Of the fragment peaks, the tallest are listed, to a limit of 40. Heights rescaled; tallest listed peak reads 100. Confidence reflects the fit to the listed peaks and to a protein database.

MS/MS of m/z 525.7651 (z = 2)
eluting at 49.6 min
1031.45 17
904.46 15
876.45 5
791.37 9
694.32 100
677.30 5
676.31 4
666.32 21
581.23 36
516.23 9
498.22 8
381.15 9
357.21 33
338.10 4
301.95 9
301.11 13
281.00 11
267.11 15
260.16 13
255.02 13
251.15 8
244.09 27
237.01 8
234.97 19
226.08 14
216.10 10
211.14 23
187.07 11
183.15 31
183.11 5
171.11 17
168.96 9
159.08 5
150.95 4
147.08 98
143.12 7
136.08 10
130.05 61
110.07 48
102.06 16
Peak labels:
y1 147.08
y2 260.16
y3 357.21
b2 267.11
b5 581.23
b6 694.32
b7 791.37
b8 904.46
y1-NH3 130.05
b6-H2O 676.31
a6 666.32
a8 876.45
int(LP-CO) 183.15
int(LP) 211.14
int(EN-CO) 216.10
int(EN-H2O) 226.08
int(EN) 244.09
E immonium 102.06
H immonium 110.07
Putative IDs:
  HEAENLPIQ (high)
Modified residues: none | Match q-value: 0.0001 | Precursor neutral mass: 1049.516 Da | Residues whose order the peaks leave open: H1-E2, A3-N5

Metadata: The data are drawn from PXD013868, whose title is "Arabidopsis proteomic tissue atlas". Taxon: Arabidopsis thaliana. The sample: strain: Columbia-0; genotype: wild type. The digesting enzyme was trypsin. Peptides were fragmented with HCD and the spectra were recorded on Q Exactive HF.